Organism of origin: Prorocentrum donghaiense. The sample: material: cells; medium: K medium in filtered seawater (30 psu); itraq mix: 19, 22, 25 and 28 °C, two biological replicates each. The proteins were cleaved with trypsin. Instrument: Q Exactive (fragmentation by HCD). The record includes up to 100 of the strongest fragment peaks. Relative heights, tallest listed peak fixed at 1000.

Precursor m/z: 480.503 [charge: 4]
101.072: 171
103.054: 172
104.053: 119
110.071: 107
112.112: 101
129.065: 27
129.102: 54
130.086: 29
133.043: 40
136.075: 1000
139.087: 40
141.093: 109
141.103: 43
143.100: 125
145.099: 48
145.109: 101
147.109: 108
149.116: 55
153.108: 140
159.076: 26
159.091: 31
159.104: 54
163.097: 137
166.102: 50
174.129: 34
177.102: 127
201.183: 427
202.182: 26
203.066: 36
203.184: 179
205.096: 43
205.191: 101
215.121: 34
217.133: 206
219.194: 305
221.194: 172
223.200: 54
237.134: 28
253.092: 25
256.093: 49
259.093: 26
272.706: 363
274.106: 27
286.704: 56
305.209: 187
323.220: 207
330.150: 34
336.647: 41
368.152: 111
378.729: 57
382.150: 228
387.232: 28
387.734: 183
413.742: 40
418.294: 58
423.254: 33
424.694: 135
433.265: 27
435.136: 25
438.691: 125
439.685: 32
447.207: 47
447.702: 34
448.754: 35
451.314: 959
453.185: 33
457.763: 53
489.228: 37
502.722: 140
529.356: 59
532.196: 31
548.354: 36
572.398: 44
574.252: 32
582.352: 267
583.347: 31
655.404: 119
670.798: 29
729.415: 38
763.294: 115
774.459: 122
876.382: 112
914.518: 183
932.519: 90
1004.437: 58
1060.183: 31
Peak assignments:
y1 +K(+304.21): 451.31
y3 +GF: 655.40
b2 +VH: 237.13
b4 +DH: 489.23
b6 +NC(+57.02): 763.29
b6++: 382.15
b7 +I: 876.38
b7++: 438.69
b8 +Q: 1004.44
b8++: 502.72
imm. Q: 101.07
imm. H: 110.07
imm. C(cam): 133.04
Suggested sequence: VHDHNC(+57.02)IQLFGFK(+304.21)
Est. probability: 99%
Mods: carbamidomethylation on C6 and an iTRAQ 8-plex tag on K13
Molecular formula: C80[13C]7H131N24[15N]O22S
Calculated monoisotopic mass: 1917.9826 Da
Explained intensity: 24%
Bond coverage: 7 of 12
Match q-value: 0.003
Measured neutral mass: 1917.983 Da
Order not fixed by the main ion series: V1-H2, D3-H4, N5-C6, L9-F10, G11-F12